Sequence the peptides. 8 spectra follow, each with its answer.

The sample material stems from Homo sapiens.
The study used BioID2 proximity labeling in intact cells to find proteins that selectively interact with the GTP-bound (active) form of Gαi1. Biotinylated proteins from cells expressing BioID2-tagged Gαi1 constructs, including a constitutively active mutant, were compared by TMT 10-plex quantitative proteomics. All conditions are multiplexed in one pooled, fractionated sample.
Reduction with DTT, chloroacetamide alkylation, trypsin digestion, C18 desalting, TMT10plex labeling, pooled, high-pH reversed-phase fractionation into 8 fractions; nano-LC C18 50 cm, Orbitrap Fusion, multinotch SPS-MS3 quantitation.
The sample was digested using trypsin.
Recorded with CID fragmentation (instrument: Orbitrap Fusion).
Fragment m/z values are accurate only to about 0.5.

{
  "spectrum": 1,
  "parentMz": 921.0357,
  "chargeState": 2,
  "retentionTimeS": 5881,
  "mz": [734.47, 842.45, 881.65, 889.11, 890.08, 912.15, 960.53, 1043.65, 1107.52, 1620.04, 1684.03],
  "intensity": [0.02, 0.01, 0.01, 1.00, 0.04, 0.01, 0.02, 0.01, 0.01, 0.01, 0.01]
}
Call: (+229.16)-FK(+229.16)M(+15.99)PEMNIK(+229.16) (good)
Modified residues: a TMT 6/10/11-plex tag on the N-terminus, a TMT 6/10/11-plex tag on K2, oxidation on M3 and a TMT 6/10/11-plex tag on K9
Precursor error: +0.5 ppm
Backbone bonds with an ion: 0 of 8
Protein match: Neuroblast differentiation-associated protein AHNAK (AHNAK, Q09666)
Measured neutral mass: 1840.057 Da
Marked peaks: no ion series assigned

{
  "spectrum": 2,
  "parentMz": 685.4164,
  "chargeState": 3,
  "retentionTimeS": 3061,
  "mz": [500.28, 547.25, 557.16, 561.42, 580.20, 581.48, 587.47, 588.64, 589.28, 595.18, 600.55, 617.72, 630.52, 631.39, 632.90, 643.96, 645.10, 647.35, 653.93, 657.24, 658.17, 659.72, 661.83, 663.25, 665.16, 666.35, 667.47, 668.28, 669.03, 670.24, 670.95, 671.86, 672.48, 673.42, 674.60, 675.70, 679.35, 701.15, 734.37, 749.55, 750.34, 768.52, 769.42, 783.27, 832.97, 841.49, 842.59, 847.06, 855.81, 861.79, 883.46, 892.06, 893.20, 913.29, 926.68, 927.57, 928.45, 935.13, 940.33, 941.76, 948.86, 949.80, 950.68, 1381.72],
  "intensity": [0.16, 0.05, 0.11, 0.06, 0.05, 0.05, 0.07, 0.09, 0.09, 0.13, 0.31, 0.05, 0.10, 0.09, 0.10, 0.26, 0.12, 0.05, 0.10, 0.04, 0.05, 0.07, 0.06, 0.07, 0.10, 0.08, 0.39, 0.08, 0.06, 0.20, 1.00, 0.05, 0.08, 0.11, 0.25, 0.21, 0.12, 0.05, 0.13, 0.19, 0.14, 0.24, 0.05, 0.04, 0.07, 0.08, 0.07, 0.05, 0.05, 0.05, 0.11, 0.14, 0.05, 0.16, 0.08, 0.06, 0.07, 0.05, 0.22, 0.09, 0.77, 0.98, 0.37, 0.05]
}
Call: (+229.16)-K(+229.16)SPAK(+229.16)SPNPSTPR (firm)
Modified residues: a TMT 6/10/11-plex tag on the N-terminus, a TMT 6/10/11-plex tag on K1 and a TMT 6/10/11-plex tag on K5
Precursor error: +1.0 ppm
Backbone bonds with an ion: 7 of 12
Protein match: Ribosomal L1 domain-containing protein 1 (RSL1D1, O76021)
Protein positions: 391-403
Measured neutral mass: 2053.227 Da
Marked peaks: y_5 at 557.16, y_7 at 768.52, y_12^2+ at 734.37, b_1 at 587.47, b_2 at 674.60, b_5^2+ at 600.55, b_6^2+ at 643.96, b_8^2+ at 749.55, b_8^3+ at 500.28, b_10^2+ at 841.49, b_11^2+ at 892.06, b_11^3+ at 595.18, y_7 M+1 at 769.42

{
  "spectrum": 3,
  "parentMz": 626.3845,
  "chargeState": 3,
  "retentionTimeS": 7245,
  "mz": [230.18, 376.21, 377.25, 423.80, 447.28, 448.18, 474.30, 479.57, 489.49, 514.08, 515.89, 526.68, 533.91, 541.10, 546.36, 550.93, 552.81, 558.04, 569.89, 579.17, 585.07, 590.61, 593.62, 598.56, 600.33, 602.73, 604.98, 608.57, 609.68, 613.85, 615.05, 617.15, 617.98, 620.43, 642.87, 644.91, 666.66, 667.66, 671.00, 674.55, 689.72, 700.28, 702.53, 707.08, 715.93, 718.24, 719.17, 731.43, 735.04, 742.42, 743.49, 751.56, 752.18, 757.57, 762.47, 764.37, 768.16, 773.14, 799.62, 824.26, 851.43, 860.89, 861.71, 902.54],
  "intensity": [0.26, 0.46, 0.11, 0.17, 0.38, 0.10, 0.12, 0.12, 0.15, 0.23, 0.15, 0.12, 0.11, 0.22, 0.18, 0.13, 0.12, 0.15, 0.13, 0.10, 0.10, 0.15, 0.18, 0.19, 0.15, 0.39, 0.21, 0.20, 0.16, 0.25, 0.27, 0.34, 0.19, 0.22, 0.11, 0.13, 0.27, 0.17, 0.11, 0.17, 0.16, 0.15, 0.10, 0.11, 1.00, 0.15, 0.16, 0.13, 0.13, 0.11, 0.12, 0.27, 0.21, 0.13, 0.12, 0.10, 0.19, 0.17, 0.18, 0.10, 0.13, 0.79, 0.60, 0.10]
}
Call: (+229.16)-LMAVEEELK(+229.16)K(+229.16) (firm)
Modified residues: a TMT 6/10/11-plex tag on the N-terminus, a TMT 6/10/11-plex tag on K9 and a TMT 6/10/11-plex tag on K10
Precursor error: +0.2 ppm
Backbone bonds with an ion: 6 of 9
Protein match: Ras GTPase-activating protein nGAP (RASAL2, Q9UJF2)
Protein positions: 1057-1066
Measured neutral mass: 1876.132 Da
Marked peaks: y_1 at 376.21, y_5^2+ at 552.81, y_6^2+ at 617.15, y_8^2+ at 702.53, y_9^2+ at 768.16, b_2 at 474.30, b_6 at 902.54, b_9^2+ at 751.56, y_1 M+1 at 377.25

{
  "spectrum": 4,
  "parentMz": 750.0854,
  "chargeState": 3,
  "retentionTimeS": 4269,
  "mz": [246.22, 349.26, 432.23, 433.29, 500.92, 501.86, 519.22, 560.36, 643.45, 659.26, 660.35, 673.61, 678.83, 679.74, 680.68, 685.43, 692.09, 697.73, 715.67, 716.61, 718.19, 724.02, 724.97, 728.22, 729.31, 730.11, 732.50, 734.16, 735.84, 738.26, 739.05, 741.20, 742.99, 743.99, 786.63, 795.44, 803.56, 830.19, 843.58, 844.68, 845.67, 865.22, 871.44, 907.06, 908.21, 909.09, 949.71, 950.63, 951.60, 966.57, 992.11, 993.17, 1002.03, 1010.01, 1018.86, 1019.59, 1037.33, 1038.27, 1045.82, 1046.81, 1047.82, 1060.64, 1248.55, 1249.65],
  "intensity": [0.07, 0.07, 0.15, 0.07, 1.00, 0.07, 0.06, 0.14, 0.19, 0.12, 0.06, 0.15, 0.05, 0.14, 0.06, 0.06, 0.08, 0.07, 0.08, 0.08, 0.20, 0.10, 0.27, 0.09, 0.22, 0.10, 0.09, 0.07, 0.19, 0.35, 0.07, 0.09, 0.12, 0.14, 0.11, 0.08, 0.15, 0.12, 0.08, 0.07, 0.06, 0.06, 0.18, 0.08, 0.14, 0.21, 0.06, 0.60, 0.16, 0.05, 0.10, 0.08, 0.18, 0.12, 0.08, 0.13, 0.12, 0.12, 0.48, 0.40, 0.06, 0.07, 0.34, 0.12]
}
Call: (+229.16)-SDSASSPSGGADK(+229.16)PLK(+229.16)G (firm)
Modified residues: a TMT 6/10/11-plex tag on the N-terminus, a TMT 6/10/11-plex tag on K13 and a TMT 6/10/11-plex tag on K16
Precursor error: +1.3 ppm
Backbone bonds with an ion: 8 of 16
Protein match: Phospholipid-transporting ATPase ID (ATP8B2, P98198)
Protein positions: 1193-1209
Measured neutral mass: 2247.234 Da
Marked peaks: y_4 at 643.45, y_5^2+ at 500.92, y_11^2+ at 742.99, y_12^2+ at 786.63, y_13^2+ at 830.19, y_16^2+ at 966.57, b_2 at 432.23, b_3 at 519.22, b_12 at 1248.55, b_13^2+ at 803.56, y_10-18^2+ at 685.43, y_11-18^2+ at 734.16, b_5-18 at 659.26, b_5-18 M+1 at 660.35, b_12 M+1 at 1249.65

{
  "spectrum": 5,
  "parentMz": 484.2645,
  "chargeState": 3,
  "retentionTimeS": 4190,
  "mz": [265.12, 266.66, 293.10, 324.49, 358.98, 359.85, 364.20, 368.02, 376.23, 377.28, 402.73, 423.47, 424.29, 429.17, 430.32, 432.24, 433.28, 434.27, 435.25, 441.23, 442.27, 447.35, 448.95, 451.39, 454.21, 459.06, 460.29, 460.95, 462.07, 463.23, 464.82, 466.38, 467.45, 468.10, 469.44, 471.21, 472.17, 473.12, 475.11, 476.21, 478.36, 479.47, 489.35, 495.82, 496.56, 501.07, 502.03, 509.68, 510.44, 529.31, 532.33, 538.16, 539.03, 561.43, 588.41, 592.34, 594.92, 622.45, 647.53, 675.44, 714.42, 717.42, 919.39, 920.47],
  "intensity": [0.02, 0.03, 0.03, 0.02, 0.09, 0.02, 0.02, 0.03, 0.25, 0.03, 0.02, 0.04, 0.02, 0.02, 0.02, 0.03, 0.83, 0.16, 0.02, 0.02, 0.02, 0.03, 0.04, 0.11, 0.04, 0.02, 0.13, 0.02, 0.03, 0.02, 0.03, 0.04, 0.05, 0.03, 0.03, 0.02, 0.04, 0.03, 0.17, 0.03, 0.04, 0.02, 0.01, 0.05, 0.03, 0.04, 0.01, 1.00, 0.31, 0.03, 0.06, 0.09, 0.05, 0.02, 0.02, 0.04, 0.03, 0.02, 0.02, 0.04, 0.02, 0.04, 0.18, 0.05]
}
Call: (+229.16)-EASAESDVGK(+229.16) (firm)
Modified residues: a TMT 6/10/11-plex tag on the N-terminus and a TMT 6/10/11-plex tag on K10
Precursor error: -0.0 ppm
Backbone bonds with an ion: 5 of 9
Protein match: Protein ITPRID2 (ITPRID2, P28290)
Protein positions: 639-648
Measured neutral mass: 1449.772 Da
Marked peaks: y_1 at 376.23, y_2 at 433.28, y_3 at 532.33, y_6^2+ at 432.24, b_2 at 430.32, b_7 at 919.39, b_7^2+ at 460.29, b_8^2+ at 509.68, b_7-18^2+ at 451.39, y_1 M+1 at 377.28, y_2 M+1 at 434.27, b_7 M+1 at 920.47

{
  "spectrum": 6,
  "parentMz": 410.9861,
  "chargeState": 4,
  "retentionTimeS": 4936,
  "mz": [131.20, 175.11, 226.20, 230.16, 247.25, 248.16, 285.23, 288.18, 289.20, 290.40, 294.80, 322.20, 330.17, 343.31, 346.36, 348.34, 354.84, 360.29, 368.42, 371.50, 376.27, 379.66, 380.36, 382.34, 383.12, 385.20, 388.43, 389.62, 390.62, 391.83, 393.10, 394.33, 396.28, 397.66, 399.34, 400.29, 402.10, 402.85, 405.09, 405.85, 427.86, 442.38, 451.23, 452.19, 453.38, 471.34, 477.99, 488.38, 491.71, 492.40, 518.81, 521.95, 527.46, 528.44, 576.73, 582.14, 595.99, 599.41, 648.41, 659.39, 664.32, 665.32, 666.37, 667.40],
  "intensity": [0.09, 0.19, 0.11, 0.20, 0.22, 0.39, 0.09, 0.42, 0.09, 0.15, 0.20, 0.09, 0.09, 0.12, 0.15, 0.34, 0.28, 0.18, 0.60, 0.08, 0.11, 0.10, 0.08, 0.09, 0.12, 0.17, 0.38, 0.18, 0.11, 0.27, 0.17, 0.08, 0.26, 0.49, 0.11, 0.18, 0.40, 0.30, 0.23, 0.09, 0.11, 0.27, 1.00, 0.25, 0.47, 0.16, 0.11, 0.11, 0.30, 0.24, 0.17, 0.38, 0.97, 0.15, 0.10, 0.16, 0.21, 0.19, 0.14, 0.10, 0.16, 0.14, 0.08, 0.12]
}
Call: (+229.16)-LQQHFVAHYLR (firm)
Modified residues: a TMT 6/10/11-plex tag on the N-terminus
Precursor error: +0.2 ppm
Backbone bonds with an ion: 10 of 10
Protein match: Unconventional myosin-XIX (MYO19, Q96H55)
Protein positions: 438-448
Measured neutral mass: 1639.915 Da
Marked peaks: y_1 at 175.11, y_2 at 288.18, y_3 at 451.23, y_5 at 659.39, y_5^2+ at 330.17, y_6^2+ at 379.66, y_7^2+ at 453.38, y_8^2+ at 521.95, y_8^3+ at 348.34, b_1 at 343.31, b_2 at 471.34, b_3 at 599.41, b_5^2+ at 442.38, b_7^2+ at 527.46, b_8^2+ at 595.99, b_8^3+ at 397.66, y_3 M+1 at 452.19

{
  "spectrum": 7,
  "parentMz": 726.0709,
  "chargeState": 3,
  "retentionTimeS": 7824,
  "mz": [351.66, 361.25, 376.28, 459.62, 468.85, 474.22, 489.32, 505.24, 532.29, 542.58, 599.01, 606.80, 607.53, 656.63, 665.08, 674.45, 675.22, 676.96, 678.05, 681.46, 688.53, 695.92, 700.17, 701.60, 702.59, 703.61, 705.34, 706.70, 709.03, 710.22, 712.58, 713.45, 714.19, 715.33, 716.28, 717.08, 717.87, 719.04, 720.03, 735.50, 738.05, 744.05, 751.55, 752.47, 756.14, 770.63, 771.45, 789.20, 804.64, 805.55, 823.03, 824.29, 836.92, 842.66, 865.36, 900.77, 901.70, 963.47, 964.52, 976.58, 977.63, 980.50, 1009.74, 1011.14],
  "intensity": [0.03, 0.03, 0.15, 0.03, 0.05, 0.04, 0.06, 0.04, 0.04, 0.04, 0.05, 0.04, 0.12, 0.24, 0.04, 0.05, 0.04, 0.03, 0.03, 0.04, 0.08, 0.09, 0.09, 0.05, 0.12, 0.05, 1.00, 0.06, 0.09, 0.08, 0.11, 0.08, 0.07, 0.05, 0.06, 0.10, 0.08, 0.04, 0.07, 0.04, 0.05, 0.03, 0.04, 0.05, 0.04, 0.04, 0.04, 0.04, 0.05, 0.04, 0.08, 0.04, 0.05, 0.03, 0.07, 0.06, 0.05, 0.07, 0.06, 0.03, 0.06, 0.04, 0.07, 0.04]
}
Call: (+229.16)-K(+229.16)DSFFLDLSC(+57.02)EK(+229.16) (firm)
Modified residues: a TMT 6/10/11-plex tag on the N-terminus, a TMT 6/10/11-plex tag on K1, carbamidomethylation on C10 and a TMT 6/10/11-plex tag on K12
Precursor error: +2.5 ppm
Backbone bonds with an ion: 6 of 11
Protein match: Nuclear valosin-containing protein-like (NVL, O15381)
Protein positions: 183-194
Measured neutral mass: 2175.191 Da
Marked peaks: y_1 at 376.28, y_2 at 505.24, y_4 at 752.47, y_6 at 980.50, b_2 at 702.59, b_7^2+ at 656.63, a_2 at 674.45, b_2 M+1 at 703.61

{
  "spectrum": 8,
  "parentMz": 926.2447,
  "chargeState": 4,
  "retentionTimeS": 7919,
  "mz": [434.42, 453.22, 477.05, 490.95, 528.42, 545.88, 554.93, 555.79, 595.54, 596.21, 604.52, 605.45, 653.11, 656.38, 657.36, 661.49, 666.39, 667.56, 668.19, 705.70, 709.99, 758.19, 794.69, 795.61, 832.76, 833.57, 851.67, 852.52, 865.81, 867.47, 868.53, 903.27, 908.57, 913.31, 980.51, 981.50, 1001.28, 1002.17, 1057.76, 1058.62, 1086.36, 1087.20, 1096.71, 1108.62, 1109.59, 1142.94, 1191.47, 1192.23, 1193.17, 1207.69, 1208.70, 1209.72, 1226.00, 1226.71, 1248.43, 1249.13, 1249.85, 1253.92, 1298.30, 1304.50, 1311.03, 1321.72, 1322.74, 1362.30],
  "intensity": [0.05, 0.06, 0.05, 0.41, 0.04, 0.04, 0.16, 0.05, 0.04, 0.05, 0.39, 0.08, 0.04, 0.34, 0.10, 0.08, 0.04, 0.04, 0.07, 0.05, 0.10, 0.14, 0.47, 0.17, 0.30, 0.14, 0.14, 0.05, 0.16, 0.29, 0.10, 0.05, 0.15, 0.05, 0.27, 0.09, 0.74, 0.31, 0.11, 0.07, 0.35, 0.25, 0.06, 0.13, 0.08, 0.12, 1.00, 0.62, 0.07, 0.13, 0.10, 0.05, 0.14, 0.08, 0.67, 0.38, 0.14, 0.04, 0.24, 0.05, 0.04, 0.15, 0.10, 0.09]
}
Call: (+229.16)-APEEPNIQVNPLGIPVNSK(+229.16)EPEEVATC(+57.02)VGR (good)
Modified residues: a TMT 6/10/11-plex tag on the N-terminus, a TMT 6/10/11-plex tag on K19 and carbamidomethylation on C27
Precursor error: -0.1 ppm
Backbone bonds with an ion: 10 of 29
Protein match: Cell surface glycoprotein MUC18 (MCAM, P43121)
Protein positions: 135-164
Measured neutral mass: 3700.950 Da
Marked peaks: y_16^2+ at 1001.28, y_17^2+ at 1057.76, y_18^2+ at 1086.36, y_19^2+ at 1142.94, y_20^2+ at 1191.47, y_20^3+ at 794.69, y_21^2+ at 1248.43, y_21^3+ at 832.76, y_22^3+ at 865.81, y_23^3+ at 908.57, b_4 at 656.38, b_6 at 867.47, b_7 at 980.51, b_7^2+ at 490.95, b_8 at 1108.62, b_8^2+ at 554.93, b_9 at 1207.69, b_9^2+ at 604.52, b_10 at 1321.72, b_10^2+ at 661.49, b_11^2+ at 709.99, b_14^2+ at 851.67, b_4 M+1 at 657.36, b_6 M+1 at 868.53, b_7 M+1 at 981.50, b_8 M+1 at 1109.59, b_9 M+1 at 1208.70, b_10 M+1 at 1322.74